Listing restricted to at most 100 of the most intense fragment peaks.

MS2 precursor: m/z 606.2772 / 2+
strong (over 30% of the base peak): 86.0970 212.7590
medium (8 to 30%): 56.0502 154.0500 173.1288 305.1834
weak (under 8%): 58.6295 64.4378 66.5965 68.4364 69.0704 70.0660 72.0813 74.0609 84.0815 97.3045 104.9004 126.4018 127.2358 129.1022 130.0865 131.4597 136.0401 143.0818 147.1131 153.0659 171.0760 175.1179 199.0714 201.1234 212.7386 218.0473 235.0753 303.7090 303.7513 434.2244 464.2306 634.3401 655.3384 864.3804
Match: ISM[Oxidation]DDSIEGTK
P(correct): 99%
Modifications: oxidation on M3
Error: +0.9 ppm
Intensity explained: 54%
Bonds covered: 5 of 10
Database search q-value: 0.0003
Protein's organism: Fructobacillus tropaeoli
Observed mass: 1210.540 Da
Stretches of unproven order: I1-S2, M3-D5, S6-I7, G9-T10
What each peak is:
* 74.0609 = immonium T
* 84.0815 = immonium K-NH3
* 86.0970 = immonium L/I
* 129.1022 = y(1)-H2O+
* 130.0865 = y(1)-NH3+
* 147.1131 = y(1)+
* 173.1288 = a(2)+
* 201.1234 = b(2)+
* 235.0753 = int(SM[Oxidation])
* 305.1834 = y(3)+
* 434.2244 = y(4)+
* 634.3401 = y(6)+

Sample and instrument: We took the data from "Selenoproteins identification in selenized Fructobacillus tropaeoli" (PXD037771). This sample is of Fructobacillus tropaeoli origin. Conditions of this sample: strain: CRL 2034; material: cell-free extract; medium: MRSf; time: 24 h growth; extract: size-exclusion chromatography selenium peak fraction, trypsin digest. Enzyme used for proteolysis: trypsin. Which instrument and fragmentation? Q Exactive HF and HCD.